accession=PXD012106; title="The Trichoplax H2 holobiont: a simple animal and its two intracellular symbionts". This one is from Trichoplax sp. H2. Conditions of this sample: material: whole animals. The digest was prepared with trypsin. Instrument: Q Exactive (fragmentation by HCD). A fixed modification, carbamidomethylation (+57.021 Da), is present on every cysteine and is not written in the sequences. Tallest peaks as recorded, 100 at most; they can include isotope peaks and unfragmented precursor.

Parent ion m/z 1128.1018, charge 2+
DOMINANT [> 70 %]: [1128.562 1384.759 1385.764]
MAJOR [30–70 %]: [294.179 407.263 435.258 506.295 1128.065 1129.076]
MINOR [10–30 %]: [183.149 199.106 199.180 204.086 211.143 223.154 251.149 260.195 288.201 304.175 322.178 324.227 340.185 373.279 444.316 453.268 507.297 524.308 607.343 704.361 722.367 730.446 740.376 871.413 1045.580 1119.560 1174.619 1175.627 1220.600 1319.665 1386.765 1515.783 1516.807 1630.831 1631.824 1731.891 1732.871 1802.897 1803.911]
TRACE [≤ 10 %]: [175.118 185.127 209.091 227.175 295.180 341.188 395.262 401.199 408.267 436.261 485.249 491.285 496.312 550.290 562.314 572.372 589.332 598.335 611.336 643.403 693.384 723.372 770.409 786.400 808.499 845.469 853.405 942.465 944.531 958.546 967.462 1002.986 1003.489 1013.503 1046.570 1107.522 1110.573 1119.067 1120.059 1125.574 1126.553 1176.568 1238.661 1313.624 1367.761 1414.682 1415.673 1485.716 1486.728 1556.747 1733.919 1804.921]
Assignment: EPLLATDMPIESLDSAQALIK, 0.90
Chemical formula: C99H167N23O34S
Calculated mass: 2254.1767 Da
Precursor error: +5.5 ppm
Bonds covered: 16 of 20
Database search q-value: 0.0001
Residues the ladder does not order: E1-L3, P9-I10, I20-K21
Matched peaks: 183.149: int. PL-CO, 185.127: int. LA, 199.106: a2, 199.180: int. LL-CO, 209.091: b2-H2O, 211.143: int. PL, 227.175: int. LL, 260.195: y2, 322.178: b3-H2O, 324.227: int. PLL, 340.185: b3, 341.188: b3 iso1, 373.279: y3, 395.262: int. PLLA, 401.199: int. LATD, 435.258: b4-H2O, 436.261: b4-H2O iso1, 444.316: y4, 453.268: b4, 496.312: a5, 506.295: b5-H2O, 507.297: b5-H2O iso1, 524.308: b5, 572.372: y5, 607.343: b6-H2O, 611.336: int. PLLATD, 643.403: y6, 722.367: b7-H2O, 723.372: b7-H2O iso1, 730.446: y7, 740.376: b7, 845.469: y8, 853.405: b8-H2O, 871.413: b8, 958.546: y9, 1045.580: y10, 1119.067: precursor-H2O++, 1119.560: precursor-NH3++, 1120.059: precursor-NH3++ iso1, 1174.619: y11, 1175.627: y11 iso1, 1384.759: y13, 1385.764: y13 iso1, 1386.765: y13 iso2, 1515.783: y14, 1630.831: y15, 1631.824: y15 iso1, 1731.891: y16, 1802.897: y17, 1803.911: y17 iso1, 1804.921: y17 iso2